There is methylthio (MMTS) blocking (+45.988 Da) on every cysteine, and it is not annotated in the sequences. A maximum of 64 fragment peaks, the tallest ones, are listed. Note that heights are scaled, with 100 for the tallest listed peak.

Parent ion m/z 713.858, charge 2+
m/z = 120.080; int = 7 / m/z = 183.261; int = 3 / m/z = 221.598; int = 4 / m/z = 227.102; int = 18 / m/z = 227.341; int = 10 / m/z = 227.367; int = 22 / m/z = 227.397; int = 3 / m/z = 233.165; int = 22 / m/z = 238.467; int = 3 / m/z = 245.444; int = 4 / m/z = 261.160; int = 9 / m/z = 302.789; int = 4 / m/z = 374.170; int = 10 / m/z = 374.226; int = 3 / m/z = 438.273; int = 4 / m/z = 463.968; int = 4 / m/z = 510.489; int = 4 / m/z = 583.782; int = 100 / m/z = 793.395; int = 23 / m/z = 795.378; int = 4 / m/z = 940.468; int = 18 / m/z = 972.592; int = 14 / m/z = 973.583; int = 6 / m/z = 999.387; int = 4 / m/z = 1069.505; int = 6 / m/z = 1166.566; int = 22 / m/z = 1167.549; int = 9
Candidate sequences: {"FLPEFPSCSLLK": "strong, 90%"}
Mods: only the fixed ones; Chemical formula: C67H103N13O17S2; Theoretical neutral mass: 1425.7036 Da; Bond coverage: 4 of 11; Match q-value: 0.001; Species: Homo sapiens
Marked peaks:
| m/z | ion |
|---|---|
| 120.080 | imm F |
| 227.102 | internal PE |
| 233.165 | a2 |
| 261.160 | b2 |
| 374.170 | internal PEF |
| 583.782 | y10(2+) |
| 793.395 | y7 |
| 940.468 | y8 |
| 1069.505 | y9 |
| 1166.566 | y10 |

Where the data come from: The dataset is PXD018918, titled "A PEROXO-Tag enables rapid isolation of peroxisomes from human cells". Species of origin: Homo sapiens. Conditions of this sample: strain: HEK293T; material: whole-cell lysate; extract: none (whole-cell digest); pool: Control-PEROXO and HA-PEROXO cells combined, high pH fractionated. Protease used: trypsin. Instrument | Q Exactive HF-X.